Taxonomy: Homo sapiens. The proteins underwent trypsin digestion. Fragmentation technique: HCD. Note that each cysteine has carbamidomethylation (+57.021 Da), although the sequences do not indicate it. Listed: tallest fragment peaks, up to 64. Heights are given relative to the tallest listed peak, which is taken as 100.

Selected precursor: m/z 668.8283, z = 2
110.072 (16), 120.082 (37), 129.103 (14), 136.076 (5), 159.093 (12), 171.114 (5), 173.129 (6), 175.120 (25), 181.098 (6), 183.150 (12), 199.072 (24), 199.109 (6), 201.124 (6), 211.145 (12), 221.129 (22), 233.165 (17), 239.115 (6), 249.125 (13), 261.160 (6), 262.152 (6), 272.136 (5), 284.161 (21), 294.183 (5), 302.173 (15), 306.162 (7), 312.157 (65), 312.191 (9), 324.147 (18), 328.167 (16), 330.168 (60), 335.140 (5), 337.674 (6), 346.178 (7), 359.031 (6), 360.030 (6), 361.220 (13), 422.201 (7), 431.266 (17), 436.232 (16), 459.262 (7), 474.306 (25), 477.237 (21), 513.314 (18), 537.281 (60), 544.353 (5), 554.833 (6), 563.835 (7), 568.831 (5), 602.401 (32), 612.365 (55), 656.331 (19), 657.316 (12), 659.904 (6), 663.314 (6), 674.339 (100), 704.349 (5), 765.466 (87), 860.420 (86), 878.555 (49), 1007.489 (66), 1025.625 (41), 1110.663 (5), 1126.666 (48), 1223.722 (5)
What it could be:
1. [Acetyl]-SSLFWHTFNR (confident)
Modifications: acetylation on the N-terminus | Molecular formula: C63H85N17O16 | Theoretical neutral mass: 1335.6360 Da | Precursor error: +4.5 ppm | Backbone bonds with an ion: 6 of 9 | Stretches of unproven order: S1-L3, F8-N9
Matched peaks:
110.072 (16) imm. H, 120.082 (37) imm. F, 129.103 (14) none, 136.076 (5) none, 159.093 (12) imm. W, 171.114 (5) none, 173.129 (6) int. SL-CO, 175.120 (25) y1, 181.098 (6) none, 183.150 (12) none, 199.072 (24) b2-H2O, 199.109 (6) none, 201.124 (6) int. SL, 211.145 (12) none, 221.129 (22) int. TF-CO, 233.165 (17) int. LF-CO, 239.115 (6) int. HT, 249.125 (13) int. TF, 261.160 (6) int. LF, 262.152 (6) none, 272.136 (5) y2-NH3, 284.161 (21) none, 294.183 (5) none, 302.173 (15) a3, 306.162 (7) none, 312.157 (65) b3-H2O, 312.191 (9) none, 324.147 (18) int. WH, 328.167 (16) none, 330.168 (60) b3, 335.140 (5) none, 337.674 (6) y5^2, 346.178 (7) none, 359.031 (6) none, 360.030 (6) none, 361.220 (13) none, 422.201 (7) y6-NH3^2, 431.266 (17) none, 436.232 (16) y3, 459.262 (7) none, 474.306 (25) none, 477.237 (21) b4, 513.314 (18) none, 537.281 (60) y4, 544.353 (5) none, 554.833 (6) none, 563.835 (7) none, 568.831 (5) none, 602.401 (32) none, 612.365 (55) none, 656.331 (19) y5-H2O, 657.316 (12) y5-NH3, 659.904 (6) none, 663.314 (6) b5, 674.339 (100) y5, 704.349 (5) none, 765.466 (87) none, 860.420 (86) y6, 878.555 (49) none, 1007.489 (66) y7, 1025.625 (41) none, 1110.663 (5) none, 1126.666 (48) none, 1223.722 (5) none